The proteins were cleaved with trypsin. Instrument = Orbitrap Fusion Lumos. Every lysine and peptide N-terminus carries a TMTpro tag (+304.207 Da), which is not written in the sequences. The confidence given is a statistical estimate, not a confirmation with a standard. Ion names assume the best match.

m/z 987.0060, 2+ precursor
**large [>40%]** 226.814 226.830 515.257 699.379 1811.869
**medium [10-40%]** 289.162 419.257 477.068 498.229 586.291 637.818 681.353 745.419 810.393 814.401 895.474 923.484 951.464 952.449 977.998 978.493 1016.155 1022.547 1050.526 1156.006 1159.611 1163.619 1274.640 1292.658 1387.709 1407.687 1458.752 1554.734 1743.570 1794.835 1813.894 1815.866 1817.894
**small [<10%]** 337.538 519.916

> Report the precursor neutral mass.
The expression (m/z − 1.00728) × 2 evaluates to 1971.997 Da.

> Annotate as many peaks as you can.
289.162 is y2 | 419.257 is b1 | 498.229 is y4-NH3 | 515.257 is y4 | 586.291 is y5 | 637.818 is b8++ | 681.353 is b3 | 699.379 is y6 | 810.393 is b4 | 814.401 is y7 | 923.484 is b5 | 951.464 is y8 | 977.998 is precursor-H2O++ | 978.493 is precursor-NH3++ | 1022.547 is b6 | 1050.526 is y9 | 1159.611 is b7 | 1163.619 is y10 | 1274.640 is b8 | 1292.658 is y11 | 1387.709 is b9 | 1407.687 is y12 | 1458.752 is b10 | 1554.734 is y13

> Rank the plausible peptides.
NFDEIVHDLAPENR, probability 0.99

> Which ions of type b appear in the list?
b1, b3, b4, b5, b6, b7, b8, b9 and b10.

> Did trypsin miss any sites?
There are none.

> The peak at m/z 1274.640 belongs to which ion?
Ion b8 is the peak at m/z 1274.640: the first 8 residues (NFDEIVHD), charge 1+.

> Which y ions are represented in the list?
y2, y4, y5, y6, y7, y8, y9, y10, y11, y12 and y13.